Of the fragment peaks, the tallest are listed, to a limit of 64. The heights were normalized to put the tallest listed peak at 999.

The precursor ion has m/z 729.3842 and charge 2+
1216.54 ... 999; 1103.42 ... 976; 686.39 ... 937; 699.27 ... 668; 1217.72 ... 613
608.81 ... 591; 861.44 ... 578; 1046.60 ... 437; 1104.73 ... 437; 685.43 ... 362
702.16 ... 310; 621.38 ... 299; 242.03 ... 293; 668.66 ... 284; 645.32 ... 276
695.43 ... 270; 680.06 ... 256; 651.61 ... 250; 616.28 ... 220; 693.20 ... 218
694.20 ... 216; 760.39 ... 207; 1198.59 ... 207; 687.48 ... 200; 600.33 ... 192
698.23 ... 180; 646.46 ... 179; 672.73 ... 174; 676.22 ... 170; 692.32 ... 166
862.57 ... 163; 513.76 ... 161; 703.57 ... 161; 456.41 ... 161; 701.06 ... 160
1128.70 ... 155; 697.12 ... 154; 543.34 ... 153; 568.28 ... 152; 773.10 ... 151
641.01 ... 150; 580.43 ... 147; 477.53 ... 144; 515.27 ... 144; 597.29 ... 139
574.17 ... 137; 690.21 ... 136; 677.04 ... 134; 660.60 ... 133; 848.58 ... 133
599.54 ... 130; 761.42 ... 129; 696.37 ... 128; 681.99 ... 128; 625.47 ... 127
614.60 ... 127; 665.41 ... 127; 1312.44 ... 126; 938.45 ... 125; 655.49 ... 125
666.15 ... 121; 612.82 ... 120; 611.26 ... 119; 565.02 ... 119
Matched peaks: 1216.54 y11, 1103.42 y10, 1217.72 y11 M+1, 608.81 y11++, 861.44 y7, 1046.60 y9, 645.32 y5, 760.39 y6, 1198.59 b11, 698.23 b7, 862.57 y7 M+1, 597.29 b6, 761.42 y6 M+1
Sequence: IQLGGQTDQEQLK
How sure: 99%
Formula: C61H104N18O23; Cleavages seen: 7 of 12; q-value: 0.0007

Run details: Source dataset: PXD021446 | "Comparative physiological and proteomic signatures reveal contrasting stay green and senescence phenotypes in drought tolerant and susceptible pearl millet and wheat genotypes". Species listed for the study: Triticum aestivum and [Pennisetum] glaucum subsp. monodii. Experimental condition: extract: total protein, SDS-PAGE pre-fractionated, in-gel tryptic digest. Digestion was done with trypsin. Instrument used: LTQ Orbitrap Elite. Fragmentation used: CID. Expect fragment mass errors of up to 0.5 m/z.